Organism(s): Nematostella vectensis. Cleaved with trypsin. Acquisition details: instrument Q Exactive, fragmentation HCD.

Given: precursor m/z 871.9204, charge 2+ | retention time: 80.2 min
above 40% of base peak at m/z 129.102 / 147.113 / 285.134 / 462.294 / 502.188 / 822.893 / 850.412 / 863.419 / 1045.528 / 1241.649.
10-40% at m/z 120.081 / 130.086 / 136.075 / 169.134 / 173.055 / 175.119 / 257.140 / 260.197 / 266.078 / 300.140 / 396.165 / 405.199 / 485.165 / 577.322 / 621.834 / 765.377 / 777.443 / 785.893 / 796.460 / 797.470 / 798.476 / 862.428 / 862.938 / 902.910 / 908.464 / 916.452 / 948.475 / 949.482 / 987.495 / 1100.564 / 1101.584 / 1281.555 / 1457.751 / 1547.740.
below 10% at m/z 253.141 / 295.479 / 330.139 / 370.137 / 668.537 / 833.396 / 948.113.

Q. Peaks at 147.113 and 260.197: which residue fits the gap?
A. The two peaks differ by 113.084; this matches leucine or isoleucine (L/I), residue mass 113.084.

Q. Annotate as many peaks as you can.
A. y1-H2O at 129.102, y1-NH3 at 130.086, y1 at 147.113, b1 at 173.055, y2 at 260.197, internal-TNN at 330.139, b3-H2O at 370.137, y4 at 462.294, b4-NH3 at 485.165, b4 at 502.188, y5 at 577.322, y7 at 777.443, y14++ at 785.893, parent-NH3++ at 863.419, y8 at 908.464, y9 at 1045.528, y11 at 1241.649, b11 at 1281.555

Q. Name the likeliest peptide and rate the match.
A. (carb)-ETNNPVHMTVDTTLK (90%)